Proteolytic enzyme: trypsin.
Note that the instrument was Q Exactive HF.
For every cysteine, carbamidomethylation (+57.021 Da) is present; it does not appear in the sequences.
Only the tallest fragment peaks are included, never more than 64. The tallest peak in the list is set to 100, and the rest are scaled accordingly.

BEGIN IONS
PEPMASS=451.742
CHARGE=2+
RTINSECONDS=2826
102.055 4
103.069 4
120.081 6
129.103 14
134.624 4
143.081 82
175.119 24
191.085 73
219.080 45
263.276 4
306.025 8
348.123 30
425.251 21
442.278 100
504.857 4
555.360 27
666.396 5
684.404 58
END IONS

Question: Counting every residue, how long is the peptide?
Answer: Peptide length = 8 residues.

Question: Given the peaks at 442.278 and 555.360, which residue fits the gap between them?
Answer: Spacing 113.082 -> leucine or isoleucine (L/I), residue mass 113.084.

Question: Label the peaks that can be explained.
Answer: 102.055 (imm(E)) | 175.119 (y1) | 191.085 (a2) | 219.080 (b2) | 348.123 (b3) | 425.251 (y4-17) | 442.278 (y4) | 555.360 (y5) | 666.396 (y6-18) | 684.404 (y6)

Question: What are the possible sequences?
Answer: SMEIPGLR, 99%